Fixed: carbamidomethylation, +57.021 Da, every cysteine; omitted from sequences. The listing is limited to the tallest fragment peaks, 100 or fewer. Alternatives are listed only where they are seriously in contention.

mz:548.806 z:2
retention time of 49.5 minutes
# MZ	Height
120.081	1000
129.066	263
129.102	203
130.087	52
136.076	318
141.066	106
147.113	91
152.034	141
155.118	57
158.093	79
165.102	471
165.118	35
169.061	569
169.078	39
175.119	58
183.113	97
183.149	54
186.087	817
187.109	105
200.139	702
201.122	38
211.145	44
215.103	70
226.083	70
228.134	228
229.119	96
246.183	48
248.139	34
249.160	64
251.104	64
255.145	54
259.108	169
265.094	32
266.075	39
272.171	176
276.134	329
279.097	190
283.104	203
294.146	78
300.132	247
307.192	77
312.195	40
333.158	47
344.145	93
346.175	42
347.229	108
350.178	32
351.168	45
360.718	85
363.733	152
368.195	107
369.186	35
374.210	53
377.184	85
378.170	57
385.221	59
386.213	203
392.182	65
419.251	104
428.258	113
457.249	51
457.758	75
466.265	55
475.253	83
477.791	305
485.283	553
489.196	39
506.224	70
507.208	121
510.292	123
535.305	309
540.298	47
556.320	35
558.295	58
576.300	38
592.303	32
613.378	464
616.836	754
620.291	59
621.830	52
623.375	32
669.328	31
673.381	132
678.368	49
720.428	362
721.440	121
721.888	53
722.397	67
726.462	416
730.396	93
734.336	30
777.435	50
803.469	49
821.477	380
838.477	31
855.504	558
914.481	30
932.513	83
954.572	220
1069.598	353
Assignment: FQTPIYTVK (0.99)
Modifications: none | Chemical formula: C53H81N11O14 | Monoisotopic mass: 1095.5964 Da | Share of listed intensity explained: 25% | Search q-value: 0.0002 | Source protein: Vitellogenin domain-containing protein (apobb.1, A0A8C4GX89) | Taxon: Dicentrarchus labrax | Order not shown by the fragments: F1-Q2
Identified fragments: 120.081 (imm. F) | 129.102 (y1-H2O) | 130.087 (y1-NH3) | 136.076 (imm. Y) | 147.113 (y1) | 246.183 (y2) | 248.139 (a2) | 259.108 (b2-NH3) | 276.134 (b2) | 312.195 (y5++) | 347.229 (y3) | 360.718 (y6++) | 374.210 (int(PIY)) | 377.184 (b3) | 466.265 (y8-H2O++) | 475.253 (int(TPIY)) | 510.292 (y4) | 540.298 (precursor-NH3++) | 623.375 (y5) | 720.428 (y6) | 803.469 (y7-H2O) | 821.477 (y7) | 932.513 (y8-NH3)
Looks chimeric with: GQNIYDVELKVNPR (3+), giving 175.119 (y1) | 186.087 (b2) | 272.171 (y2) | 300.132 (b3) | 386.213 (y3) | 485.283 (y4) | 613.378 (y5) | 726.462 (y6) | 855.504 (y7) | 954.572 (y8) | 1069.598 (y9)

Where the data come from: Organism: Dicentrarchus labrax. Recorded for this sample: material: blood serum. The protease here was trypsin. The instrument used was Orbitrap Exploris 480.